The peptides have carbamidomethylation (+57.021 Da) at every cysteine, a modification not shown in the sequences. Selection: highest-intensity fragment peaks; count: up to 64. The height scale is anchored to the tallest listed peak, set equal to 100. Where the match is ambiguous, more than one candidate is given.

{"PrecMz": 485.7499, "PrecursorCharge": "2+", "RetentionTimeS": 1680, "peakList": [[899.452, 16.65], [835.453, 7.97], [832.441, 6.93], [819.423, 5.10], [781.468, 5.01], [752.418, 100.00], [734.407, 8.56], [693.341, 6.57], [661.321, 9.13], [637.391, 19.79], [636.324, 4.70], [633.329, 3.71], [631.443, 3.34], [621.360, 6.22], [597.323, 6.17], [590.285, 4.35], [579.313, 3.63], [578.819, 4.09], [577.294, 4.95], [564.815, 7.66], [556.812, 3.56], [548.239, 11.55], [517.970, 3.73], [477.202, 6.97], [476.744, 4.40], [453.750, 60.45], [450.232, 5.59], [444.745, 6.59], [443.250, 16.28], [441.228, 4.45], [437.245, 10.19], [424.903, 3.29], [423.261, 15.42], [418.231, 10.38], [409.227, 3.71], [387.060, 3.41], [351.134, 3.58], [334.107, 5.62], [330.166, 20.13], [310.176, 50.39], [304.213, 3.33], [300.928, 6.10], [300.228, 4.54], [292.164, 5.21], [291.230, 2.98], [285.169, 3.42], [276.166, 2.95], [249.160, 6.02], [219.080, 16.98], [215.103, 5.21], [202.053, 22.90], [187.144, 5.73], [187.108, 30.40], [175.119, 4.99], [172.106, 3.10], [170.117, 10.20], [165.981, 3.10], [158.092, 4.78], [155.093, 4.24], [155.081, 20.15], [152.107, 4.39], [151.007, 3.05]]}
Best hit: AM(ox)DK(hib)IYK
Posterior probability: 90%
Modifications: oxidation on M2 and hydroxyisobutyrylation on K4
Calculated monoisotopic mass: 969.4841 Da
Share of listed intensity explained: 65%
Cleavages seen: 5 of 6
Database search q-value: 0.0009
Measured neutral mass: 969.485 Da
Order not fixed by the main ion series: Y6-K7
Labelled peaks: {"y(2)": 310.176, "y(3)": 423.261, "y(4)": 637.391, "y(5)": 752.418, "y(6)": 899.452, "y(6)++": 450.232, "b(2)": 219.080, "b(3)": 334.107, "b(4)": 548.239, "b(5)": 661.321, "y(2)-H2O": 292.164, "y(5)-H2O": 734.407, "y(6)-CH4SO": 835.453, "y(6)-CH4SO++": 418.231, "y(6)-H2O++": 441.228, "b(2)-CH4SO": 155.081, "b(5)-CH4SO": 597.323, "a(5)": 633.329, "prec-CH4SO++": 453.750, "prec-H2O++": 476.744, "DK(hib) internal": 330.166, "DK(hib)I internal": 443.250, "M(ox)DK(hib) internal": 477.202, "M(ox)DK(hib)I internal": 590.285}

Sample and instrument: The sample was digested using trypsin. Instrument: Q Exactive HF (fragmentation by HCD).